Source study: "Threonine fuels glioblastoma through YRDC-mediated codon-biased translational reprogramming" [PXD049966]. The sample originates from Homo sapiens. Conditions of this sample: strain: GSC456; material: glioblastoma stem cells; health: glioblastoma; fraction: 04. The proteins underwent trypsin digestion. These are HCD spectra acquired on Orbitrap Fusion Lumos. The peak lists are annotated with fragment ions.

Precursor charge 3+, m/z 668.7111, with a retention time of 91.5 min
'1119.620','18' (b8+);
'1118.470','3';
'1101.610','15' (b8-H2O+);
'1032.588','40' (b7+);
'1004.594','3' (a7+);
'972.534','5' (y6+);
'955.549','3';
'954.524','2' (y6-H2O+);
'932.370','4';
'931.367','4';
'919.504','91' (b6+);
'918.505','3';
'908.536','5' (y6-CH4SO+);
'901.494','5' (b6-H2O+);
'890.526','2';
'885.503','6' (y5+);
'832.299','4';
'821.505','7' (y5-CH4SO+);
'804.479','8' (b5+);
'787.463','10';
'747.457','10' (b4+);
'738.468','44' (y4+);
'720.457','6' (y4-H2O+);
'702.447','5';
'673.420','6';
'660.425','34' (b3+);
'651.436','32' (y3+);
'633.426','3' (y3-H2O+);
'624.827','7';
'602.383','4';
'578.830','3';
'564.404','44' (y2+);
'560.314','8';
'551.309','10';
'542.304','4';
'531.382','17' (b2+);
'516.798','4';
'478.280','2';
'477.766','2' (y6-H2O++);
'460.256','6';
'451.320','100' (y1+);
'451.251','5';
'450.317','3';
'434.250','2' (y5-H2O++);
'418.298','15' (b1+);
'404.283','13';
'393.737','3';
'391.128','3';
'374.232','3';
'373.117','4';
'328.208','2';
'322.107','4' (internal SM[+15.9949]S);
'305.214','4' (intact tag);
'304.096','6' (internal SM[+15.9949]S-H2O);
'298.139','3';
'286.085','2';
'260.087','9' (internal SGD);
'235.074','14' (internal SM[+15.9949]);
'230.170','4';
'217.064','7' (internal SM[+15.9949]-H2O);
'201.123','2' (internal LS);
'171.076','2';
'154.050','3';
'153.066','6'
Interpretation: [+304.2071]-LLESGDLSM[+15.9949]SSIK[+304.2071] (99%)
Mods: a TMTpro tag on the N-terminus, oxidation on M9 and a TMTpro tag on K13
Molecular formula: C74[13C]14H152N16[15N]4O29S
Share of listed intensity explained: 79%
Bond coverage: 12 of 12
Species: Homo sapiens
Order not shown by the fragments: none